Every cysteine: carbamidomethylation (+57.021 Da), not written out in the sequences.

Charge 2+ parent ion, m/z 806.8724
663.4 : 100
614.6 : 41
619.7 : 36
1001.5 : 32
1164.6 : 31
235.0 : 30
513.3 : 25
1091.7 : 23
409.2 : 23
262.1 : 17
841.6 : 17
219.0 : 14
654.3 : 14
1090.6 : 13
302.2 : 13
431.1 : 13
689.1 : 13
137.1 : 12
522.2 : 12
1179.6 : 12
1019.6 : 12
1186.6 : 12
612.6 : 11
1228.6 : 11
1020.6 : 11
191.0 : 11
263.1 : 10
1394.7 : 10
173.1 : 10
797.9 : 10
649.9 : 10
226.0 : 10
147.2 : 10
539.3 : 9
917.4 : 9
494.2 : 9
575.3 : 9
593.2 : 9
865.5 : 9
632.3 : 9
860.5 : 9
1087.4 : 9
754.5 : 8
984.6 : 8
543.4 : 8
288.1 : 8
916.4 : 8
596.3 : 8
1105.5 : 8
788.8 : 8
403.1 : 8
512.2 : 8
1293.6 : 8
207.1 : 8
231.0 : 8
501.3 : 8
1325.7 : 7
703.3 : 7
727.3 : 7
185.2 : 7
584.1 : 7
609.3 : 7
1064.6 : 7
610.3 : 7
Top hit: FATEYCNTIEGTAK(+8.01)
Conf.: secure
Theoretical neutral mass: 1611.7330 Da
Precursor mass error: -1.7 ppm
Share of listed intensity explained: 29%
Backbone bonds with an ion: 8 of 13
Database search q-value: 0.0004
Species: Homo sapiens
Measured neutral mass: 1611.730 Da
Stretches of unproven order: F1-A2, T8-I9, E10-T12, A13-K14
Fragment ions:
mz,ion
1001.5,y9
1164.6,y10
513.3,y5
841.6,y8
219.0,b2
302.2,b3-H2O
431.1,b4-H2O
137.1,y1-H2O
612.6,b5
191.0,a2
1394.7,y12
797.9,p-H2O++
226.0,y2
754.5,b6-H2O
984.6,y9-NH3
1293.6,y11
501.3,y9++
727.3,y7
609.3,y6-NH3

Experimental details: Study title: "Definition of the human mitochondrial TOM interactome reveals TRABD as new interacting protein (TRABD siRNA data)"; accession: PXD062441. The analysed material came from Homo sapiens. Sample details: strain: HEK293 Flp-In T-REx; material: whole cell lysate; medium: SILAC DMEM high glucose with 10% dialyzed FBS; time: 72 h after siRNA transfection; silac mix: TRABD siRNA versus non-targeting siRNA. The protein sample was treated with trypsin for digestion. MS2 spectra: HCD, acquired on Orbitrap Ascend. Fragments were measured at unit resolution, so match them within 0.5 m/z.